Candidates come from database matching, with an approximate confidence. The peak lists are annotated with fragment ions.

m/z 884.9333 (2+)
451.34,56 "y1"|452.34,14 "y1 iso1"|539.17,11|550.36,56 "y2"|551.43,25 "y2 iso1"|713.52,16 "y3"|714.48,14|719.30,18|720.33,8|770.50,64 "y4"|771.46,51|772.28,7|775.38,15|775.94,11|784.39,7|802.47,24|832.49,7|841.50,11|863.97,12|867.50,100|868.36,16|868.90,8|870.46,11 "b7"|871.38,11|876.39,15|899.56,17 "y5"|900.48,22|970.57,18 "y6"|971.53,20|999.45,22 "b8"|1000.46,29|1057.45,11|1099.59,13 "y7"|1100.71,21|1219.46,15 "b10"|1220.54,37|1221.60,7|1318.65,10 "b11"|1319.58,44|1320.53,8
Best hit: YYDEVEAEGYVK[TMTpro], near certain
Molecular formula: C75[13C]7H118N14[15N]2O27
Monoisotopic mass: 1767.8528 Da
Protein match: Ubiquitin carboxyl-terminal hydrolase 11 (USP11, P51784)
Protein positions: 755-766
Taxon: Homo sapiens
Measured neutral mass: 1767.852 Da
Order taken from the database: Y1-V5

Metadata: The sample under study is from Homo sapiens. Sample details: strain: Ramos; material: cells; extract: streptavidin enrichment of probe-labelled proteins (protein-directed ABPP); method: TMT multiplex, MS3, Orbitrap; multiplexed conditions: DMSO or competitors FWG-1A, FWG-1B, FWG-2A, FWG-2B (50 µM, 3 h) followed by alkyne probes FWG-3A, FWG-3B, FWG-4A, FWG-4B (10 µM, 1 h); fraction: 03. Digest: trypsin. Fragmentation used: CID. Fragment masses are of low resolution, good to about 0.5 m/z.